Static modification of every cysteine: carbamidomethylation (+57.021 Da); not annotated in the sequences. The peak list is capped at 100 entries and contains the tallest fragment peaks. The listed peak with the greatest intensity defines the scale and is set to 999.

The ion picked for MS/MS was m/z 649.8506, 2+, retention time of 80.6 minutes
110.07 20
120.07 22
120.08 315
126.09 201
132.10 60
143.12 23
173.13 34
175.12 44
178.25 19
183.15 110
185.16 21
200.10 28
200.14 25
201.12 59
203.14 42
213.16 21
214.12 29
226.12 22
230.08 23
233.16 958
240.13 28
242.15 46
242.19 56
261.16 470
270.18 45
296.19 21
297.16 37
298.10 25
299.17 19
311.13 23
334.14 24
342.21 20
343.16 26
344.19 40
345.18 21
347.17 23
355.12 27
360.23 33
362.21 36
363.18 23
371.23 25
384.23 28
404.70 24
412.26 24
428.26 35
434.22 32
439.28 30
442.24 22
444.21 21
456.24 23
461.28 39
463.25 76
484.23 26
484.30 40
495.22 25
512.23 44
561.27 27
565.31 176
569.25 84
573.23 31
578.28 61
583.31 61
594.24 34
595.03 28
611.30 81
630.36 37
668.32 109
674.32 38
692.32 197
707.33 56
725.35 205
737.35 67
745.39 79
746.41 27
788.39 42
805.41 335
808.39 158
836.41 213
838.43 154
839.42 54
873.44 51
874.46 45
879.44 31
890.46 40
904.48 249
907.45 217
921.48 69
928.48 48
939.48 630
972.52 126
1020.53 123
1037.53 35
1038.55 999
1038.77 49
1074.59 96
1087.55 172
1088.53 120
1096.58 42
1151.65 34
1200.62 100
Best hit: FIVTLCHGPAAL (almost certain, 99%)
Monoisotopic mass: 1297.6853 Da
Precursor error: +1.1 ppm
Share of listed intensity explained: 52%
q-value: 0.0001
Neutral mass: 1297.687 Da
Termini: one end was not made by the enzyme
Stretches of unproven order: P9-A10
Assignments:
ion	m/z
immonium H	110.07
immonium F	120.08
y1	132.10
internal VT-CO	173.13
internal IV-CO	185.16
internal VT	201.12
y2	203.14
internal IV	213.16
internal GPA	226.12
a2	233.16
internal PAA	240.13
b2	261.16
internal GPAA	297.16
internal CH	298.10
b3-H2O	342.21
internal CHG	355.12
b3	360.23
y7++	363.18
y4	371.23
y5	428.26
b4	461.28
internal TLCH	512.23
y6	565.31
y7	725.35
y8	838.43
y9-H2O	921.48
b8	928.48
y9	939.48
y10-H2O	1020.53
y10	1038.55
b10	1096.58
y11	1151.65

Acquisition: The sample analysed here came from Staphylococcus aureus. Cleaved with trypsin. Instrument for these spectra: Orbitrap Fusion Lumos.